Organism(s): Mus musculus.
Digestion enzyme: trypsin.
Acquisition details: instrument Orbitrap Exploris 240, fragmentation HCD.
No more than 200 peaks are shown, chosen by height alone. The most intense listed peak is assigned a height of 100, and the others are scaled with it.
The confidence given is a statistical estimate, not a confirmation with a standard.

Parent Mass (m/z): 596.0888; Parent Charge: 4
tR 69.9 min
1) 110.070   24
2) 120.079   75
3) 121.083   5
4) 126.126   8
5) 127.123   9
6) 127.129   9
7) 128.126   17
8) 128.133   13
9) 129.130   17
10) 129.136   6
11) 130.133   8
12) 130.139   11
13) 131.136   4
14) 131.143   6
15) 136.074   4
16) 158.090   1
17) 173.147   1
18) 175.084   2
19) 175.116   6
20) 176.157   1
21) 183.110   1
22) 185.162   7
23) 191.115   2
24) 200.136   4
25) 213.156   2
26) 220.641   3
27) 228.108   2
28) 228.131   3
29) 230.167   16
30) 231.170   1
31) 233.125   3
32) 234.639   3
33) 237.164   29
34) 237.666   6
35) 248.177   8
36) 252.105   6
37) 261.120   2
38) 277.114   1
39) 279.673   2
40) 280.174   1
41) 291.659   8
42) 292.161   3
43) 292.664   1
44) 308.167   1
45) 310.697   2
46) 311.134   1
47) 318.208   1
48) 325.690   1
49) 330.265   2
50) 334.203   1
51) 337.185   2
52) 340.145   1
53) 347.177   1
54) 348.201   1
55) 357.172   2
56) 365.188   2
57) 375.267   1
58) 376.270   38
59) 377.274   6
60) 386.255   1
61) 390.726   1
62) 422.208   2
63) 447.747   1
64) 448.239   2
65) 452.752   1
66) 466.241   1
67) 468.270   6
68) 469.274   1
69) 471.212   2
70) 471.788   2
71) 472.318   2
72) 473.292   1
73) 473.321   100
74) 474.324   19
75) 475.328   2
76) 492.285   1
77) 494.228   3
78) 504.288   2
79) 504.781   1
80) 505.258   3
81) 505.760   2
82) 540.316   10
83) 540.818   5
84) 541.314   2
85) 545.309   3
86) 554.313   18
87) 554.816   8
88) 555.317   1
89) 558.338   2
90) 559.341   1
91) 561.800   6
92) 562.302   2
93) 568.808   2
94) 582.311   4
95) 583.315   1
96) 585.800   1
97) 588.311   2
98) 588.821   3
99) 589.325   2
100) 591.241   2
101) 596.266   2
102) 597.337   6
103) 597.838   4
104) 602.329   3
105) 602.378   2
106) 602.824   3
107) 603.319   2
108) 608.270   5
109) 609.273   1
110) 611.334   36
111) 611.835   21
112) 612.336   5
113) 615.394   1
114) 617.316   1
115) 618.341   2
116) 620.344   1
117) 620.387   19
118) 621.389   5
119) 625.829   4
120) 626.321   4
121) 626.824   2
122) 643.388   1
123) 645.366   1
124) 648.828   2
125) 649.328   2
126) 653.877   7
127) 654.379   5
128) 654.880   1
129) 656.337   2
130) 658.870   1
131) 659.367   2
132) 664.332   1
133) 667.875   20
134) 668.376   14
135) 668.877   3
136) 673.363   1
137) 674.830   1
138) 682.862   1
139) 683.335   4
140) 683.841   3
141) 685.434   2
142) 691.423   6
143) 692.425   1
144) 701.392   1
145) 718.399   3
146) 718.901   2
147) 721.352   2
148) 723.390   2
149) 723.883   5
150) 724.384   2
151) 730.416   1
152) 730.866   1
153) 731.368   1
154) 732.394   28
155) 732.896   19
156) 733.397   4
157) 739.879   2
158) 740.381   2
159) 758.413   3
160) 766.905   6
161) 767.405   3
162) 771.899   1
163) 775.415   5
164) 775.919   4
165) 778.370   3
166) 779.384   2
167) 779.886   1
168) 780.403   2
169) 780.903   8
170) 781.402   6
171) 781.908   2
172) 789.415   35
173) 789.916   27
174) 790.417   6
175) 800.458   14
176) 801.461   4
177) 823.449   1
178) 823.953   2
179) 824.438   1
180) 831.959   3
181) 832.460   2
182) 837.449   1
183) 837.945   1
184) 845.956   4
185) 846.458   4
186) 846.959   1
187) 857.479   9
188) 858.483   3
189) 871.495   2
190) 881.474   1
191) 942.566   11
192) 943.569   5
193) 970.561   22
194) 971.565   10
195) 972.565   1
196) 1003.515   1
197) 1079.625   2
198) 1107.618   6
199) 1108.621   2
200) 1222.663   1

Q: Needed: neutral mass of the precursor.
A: 2380.326 Da, where the mass equals 4 times (m/z − 1.00728).

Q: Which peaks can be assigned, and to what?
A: y(1) (376.270), y(2) (473.321), y(2)^2 (237.164), y(3) (620.387), y(3)^2 (310.697), y(4) (691.423), b(2) (213.156), b(4) (685.434), b(5) (800.458), b(6) (857.479), b(7) (970.561), b(8) (1107.618), b(8)^2 (554.313), b(9)^2 (611.334), b(10)^2 (667.875), b(11)^2 (732.394), b(12)^2 (789.415), b(13)^2 (845.956), b(14)^2 (881.474), y(3)-18 (602.378), b(8)-18^2 (545.309), b(9)-18^2 (602.329), b(10)-18^2 (658.870), b(10)-17^2 (659.367), b(11)-18^2 (723.390), b(11)-17^2 (723.883), b(12)-18^2 (780.403), b(12)-17^2 (780.903), b(13)-17^2 (837.449), a(2) (185.162), a(7) (942.566), a(8) (1079.625), int NL-28 (200.136), int NL (228.131), int HN (252.105), int GIH (308.167), int NLE (357.172), int IHN (365.188), int GIHN (422.208), int NLEN (471.212), int HNLE (494.228), int DK(tmt)D (588.311), int K(tmt)DGI (643.388), int IDK(tmt)D (701.392), imm(H) (110.070), imm(F) (120.079), tag ion (230.167), tag reporter (126.126), tag reporter (127.123), tag reporter (127.129), tag reporter (128.126), tag reporter (128.133), tag reporter (129.130), tag reporter (129.136), tag reporter (130.133), tag reporter (130.139), tag reporter (131.136), tag reporter (131.143), imm(F)+i (121.083), tag ion+i (231.170), y(2)^2+i (237.666), y(1)+i (377.274), y(2)+i (474.324), y(2)+2i (475.328), b(8)^2+i (554.816), b(8)^2+2i (555.317), b(9)^2+i (611.835), b(9)^2+2i (612.336), y(3)+i (621.389), b(10)^2+i (668.376), b(10)^2+2i (668.877), y(4)+i (692.425), b(11)-17^2+i (724.384), b(11)^2+i (732.896), b(11)^2+2i (733.397), b(12)-17^2+i (781.402), b(12)-17^2+2i (781.908), b(12)^2+i (789.916), b(12)^2+2i (790.417), b(5)+i (801.461), b(13)-17^2+i (837.945), b(13)^2+i (846.458), b(13)^2+2i (846.959), b(6)+i (858.483), a(7)+i (943.569), b(7)+i (971.565), b(7)+2i (972.565), b(8)+i (1108.621)

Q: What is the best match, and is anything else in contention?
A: {"VIDK(tmt)DGIHNLENIAFPK(tmt)": "99%"}